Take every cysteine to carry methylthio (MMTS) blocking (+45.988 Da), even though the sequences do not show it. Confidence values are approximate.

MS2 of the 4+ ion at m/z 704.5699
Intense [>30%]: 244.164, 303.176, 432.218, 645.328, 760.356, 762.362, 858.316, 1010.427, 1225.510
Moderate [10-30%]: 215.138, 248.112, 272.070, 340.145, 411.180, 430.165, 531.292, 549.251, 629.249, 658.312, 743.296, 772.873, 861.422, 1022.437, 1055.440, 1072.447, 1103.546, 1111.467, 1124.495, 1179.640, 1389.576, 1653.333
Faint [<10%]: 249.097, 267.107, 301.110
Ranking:
- AMHAM(ox)ANDLTIIQHETCLDNVEQR (almost certain, 98%)
Modified residues: oxidation on M5 | Elemental formula: C114H187N35O40S4 | Calculated mass: 2814.2557 Da | Precursor mass error: -1.9 ppm | Intensity explained: 58% | Bonds covered: 13 of 23 | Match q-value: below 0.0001 | Protein match: ER membrane protein complex subunit 3 (EMC3, P36039) | Position in protein: 224-247 | Neutral mass: 2814.250 Da | Residues whose order the peaks leave open: A1-H3, M5-A6, L9-T10, I11-Q13, H14-T16, C17-L18, Q23-R24
Assignments:
215.14 → int LT
249.10 → int HE-18
267.11 → int HE
303.18 → y2
340.15 → b3
411.18 → b4
432.22 → y3
531.29 → y4
629.25 → b6
645.33 → y5
743.30 → b7
760.36 → y6
858.32 → b8
1022.44 → y8
1055.44 → b10-17
1072.45 → b10
1389.58 → y11

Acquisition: The sample derives from Saccharomyces cerevisiae. Sample conditions: material: whole cell lysate, affinity pulldown eluate; medium: YPD; time: mid-exponential phase. Cleaved with trypsin. Acquisition instrument: Q Exactive.